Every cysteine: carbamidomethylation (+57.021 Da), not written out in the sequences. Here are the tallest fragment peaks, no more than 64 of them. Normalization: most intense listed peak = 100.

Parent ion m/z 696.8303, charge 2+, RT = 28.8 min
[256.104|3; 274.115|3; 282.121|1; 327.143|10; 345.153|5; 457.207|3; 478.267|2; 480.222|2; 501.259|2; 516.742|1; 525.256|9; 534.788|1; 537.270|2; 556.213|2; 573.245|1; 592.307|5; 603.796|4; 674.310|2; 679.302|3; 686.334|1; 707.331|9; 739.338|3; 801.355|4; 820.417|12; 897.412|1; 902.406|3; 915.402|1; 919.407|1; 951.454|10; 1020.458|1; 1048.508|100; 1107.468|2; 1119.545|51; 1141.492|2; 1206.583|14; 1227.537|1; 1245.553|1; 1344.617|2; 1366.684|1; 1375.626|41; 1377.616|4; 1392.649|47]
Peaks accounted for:
m/z 256.104: b2-H2O
m/z 274.115: b2
m/z 327.143: b3-H2O
m/z 345.153: b3
m/z 457.207: int PMID
m/z 478.267: y4
m/z 573.245: b5
m/z 592.307: y5
m/z 603.796: y11++
m/z 686.334: b6
m/z 707.331: y6
m/z 801.355: b7
m/z 820.417: y7
m/z 915.402: b8
m/z 951.454: y8
m/z 1048.508: y9
m/z 1119.545: y10
m/z 1206.583: y11
m/z 1392.649: precursor
Rank 1: WSAPMIDNPAYK
Estimated confidence: 99%
Theoretical neutral mass: 1391.6544 Da
Precursor mass error: -6.0 ppm
Cleavages seen: 8 of 11
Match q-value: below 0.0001
Protein: Calnexin (PDIGIT_LOCUS5204, A0A9W4U9Y6)
Taxon: Periconia digitata
Residues the ladder does not order: P9-K12

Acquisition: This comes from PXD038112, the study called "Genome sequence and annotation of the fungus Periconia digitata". The sample comes from Periconia digitata. The sample: strain: Y3 (CNCM I-4278); material: mycelium. Protease for the digest: trypsin. Data acquired on timsTOF Pro.